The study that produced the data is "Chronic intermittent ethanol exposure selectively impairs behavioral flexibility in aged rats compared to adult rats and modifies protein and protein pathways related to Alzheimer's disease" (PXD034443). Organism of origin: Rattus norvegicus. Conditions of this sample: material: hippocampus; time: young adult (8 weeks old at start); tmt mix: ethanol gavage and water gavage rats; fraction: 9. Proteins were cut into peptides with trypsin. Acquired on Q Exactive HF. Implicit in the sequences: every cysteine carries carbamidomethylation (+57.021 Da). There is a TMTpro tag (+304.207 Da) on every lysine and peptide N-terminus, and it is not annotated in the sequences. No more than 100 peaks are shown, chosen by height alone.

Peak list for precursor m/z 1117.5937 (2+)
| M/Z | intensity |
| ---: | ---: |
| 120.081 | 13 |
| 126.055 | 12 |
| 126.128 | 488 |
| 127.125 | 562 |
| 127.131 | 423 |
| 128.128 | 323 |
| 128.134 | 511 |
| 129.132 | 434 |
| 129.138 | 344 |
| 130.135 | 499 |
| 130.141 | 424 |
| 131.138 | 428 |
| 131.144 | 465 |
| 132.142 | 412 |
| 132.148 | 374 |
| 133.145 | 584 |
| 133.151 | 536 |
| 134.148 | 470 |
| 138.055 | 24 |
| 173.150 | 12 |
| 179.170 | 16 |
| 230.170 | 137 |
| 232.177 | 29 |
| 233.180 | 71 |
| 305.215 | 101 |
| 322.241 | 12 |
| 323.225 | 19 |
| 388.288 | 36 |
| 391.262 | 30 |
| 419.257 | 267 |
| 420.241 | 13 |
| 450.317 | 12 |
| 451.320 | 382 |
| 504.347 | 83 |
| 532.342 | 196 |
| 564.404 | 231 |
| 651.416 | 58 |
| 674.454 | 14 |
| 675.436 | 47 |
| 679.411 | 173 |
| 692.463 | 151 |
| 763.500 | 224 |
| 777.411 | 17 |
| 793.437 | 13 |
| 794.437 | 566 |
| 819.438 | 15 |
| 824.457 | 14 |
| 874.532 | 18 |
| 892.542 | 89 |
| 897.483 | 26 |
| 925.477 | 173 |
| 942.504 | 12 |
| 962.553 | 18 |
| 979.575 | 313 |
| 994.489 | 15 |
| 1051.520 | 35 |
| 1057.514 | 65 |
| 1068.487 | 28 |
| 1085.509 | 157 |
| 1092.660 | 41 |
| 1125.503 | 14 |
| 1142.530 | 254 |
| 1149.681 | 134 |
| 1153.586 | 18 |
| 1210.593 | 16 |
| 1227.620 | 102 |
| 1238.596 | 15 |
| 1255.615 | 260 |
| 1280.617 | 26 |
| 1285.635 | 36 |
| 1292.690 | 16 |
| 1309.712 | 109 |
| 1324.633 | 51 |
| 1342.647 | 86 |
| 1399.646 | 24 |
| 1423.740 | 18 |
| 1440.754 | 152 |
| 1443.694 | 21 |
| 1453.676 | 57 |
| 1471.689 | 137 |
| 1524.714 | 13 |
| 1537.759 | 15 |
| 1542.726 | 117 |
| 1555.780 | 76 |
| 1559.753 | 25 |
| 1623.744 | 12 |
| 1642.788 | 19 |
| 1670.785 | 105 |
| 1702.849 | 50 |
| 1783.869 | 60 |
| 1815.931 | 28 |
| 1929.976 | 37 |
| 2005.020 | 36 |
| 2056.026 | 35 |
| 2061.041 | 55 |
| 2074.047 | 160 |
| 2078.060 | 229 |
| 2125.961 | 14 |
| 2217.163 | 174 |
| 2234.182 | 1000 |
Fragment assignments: 120.081 immonium F, 126.128 reporter ion, 127.125 reporter ion, 127.131 reporter ion, 128.128 reporter ion, 128.134 reporter ion, 129.132 reporter ion, 129.138 reporter ion, 130.135 reporter ion, 130.141 reporter ion, 131.138 reporter ion, 131.144 reporter ion, 132.142 reporter ion, 132.148 reporter ion, 133.145 reporter ion, 133.151 reporter ion, 134.148 reporter ion, 305.215 whole tag, 391.262 a1+, 419.257 b1+, 451.320 y1+, 504.347 a2+, 532.342 b2+, 564.404 y2+, 651.416 a3+, 674.454 y3-H2O+, 675.436 y3-NH3+, 679.411 b3+, 692.463 y3+, 763.500 y4+, 777.411 b4-NH3+, 794.437 b4+, 874.532 y5-H2O+, 892.542 y5+, 897.483 a5+, 925.477 b5+, 962.553 y6-NH3+, 979.575 y6+, 1057.514 a6+, 1068.487 b6-NH3+, 1085.509 b6+, 1092.660 y7+, 1125.503 b7-NH3+, 1142.530 b7+, 1149.681 y8+, 1227.620 a8+, 1238.596 b8-NH3+, 1255.615 b8+, 1292.690 y9-NH3+, 1309.712 y9+, 1324.633 b9-H2O+, 1342.647 b9+, 1440.754 y10+, 1443.694 a10+, 1453.676 b10-H2O+, 1471.689 b10+, 1524.714 b11-H2O+, 1537.759 y11-H2O+, 1542.726 b11+, 1555.780 y11+, 1642.788 a12+, 1670.785 b12+, 1702.849 y12+, 1783.869 b13+, 1815.931 y13+, 2234.182 prec+
Best candidate: NLFDMCGISEAQLK
Estimated probability: 99%
Modifications: only the fixed ones; Elemental formula: C85[13C]14H162N20[15N]4O29S2; Monoisotopic mass: 2233.1732 Da; Precursor mass error: -0.2 ppm; Backbone bonds with an ion: 13 of 13; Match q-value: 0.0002; Precursor neutral mass: 2233.173 Da; Stretches of unproven order: none